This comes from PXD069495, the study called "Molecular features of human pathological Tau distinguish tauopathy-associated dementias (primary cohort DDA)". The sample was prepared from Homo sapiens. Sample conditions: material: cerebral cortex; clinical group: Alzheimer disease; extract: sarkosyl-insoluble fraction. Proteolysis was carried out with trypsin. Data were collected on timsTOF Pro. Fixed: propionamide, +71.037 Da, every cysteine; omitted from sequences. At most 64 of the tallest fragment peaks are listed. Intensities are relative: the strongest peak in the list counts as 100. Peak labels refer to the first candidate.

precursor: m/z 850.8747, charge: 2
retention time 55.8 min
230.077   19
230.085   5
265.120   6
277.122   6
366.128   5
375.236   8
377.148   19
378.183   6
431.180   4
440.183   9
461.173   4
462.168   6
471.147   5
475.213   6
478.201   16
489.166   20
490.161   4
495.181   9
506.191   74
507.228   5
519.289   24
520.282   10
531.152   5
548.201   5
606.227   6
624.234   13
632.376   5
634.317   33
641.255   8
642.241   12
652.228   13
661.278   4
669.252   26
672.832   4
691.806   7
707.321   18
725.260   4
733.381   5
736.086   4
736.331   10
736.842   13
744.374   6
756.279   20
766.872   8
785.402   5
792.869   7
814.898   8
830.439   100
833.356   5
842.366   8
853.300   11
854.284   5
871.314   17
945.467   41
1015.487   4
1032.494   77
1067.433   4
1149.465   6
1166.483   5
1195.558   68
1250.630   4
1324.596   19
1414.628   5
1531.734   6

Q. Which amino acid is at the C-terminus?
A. Arginine (R).

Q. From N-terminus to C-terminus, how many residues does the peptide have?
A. It has 15 residues.

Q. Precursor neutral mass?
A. In daltons, 1699.735, from (m/z − 1.00728) × 2.

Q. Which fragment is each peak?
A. {"y3 +ISR": 375.24, "y5 +GS": 519.29, "y6 +D": 634.32, "y7 +V": 733.38, "y8 +P": 830.44, "y9 +D": 945.47, "y10 +S": 1032.49, "y11 +Y": 1195.56, "y12 +E": 1324.60, "y13^2+ +F": 736.33, "b2 +DN": 230.08, "b3 +F": 377.15, "b4 +E": 506.19, "b5 +Y": 669.25, "b6 +S": 756.28, "b7 +D": 871.31, "b9 +PV": 1067.43, "y10-NH3": 1015.49, "b4-NH3": 489.17, "b5-NH3": 652.23, "b7-H2O": 853.30, "b7-NH3": 854.28, "a5": 641.26, "precursor-NH3^2+": 842.37, "int YSD": 366.13, "int FEY": 440.18}

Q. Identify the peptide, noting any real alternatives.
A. DNFEYSDPVDGSISR (99%)

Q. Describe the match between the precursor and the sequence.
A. Taking 850.8736 as the calculated m/z, the error equals +1.3 ppm.

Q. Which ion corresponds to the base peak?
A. m/z 830.439, ion y8, the last 8 residues (PVDGSISR), charge 1+.

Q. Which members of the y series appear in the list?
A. y3, y5, y6, y7, y8, y9, y10, y11, y12 and y13.

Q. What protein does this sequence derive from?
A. Phosphoglucomutase-1 (PGM1, P36871), residues 472 to 486.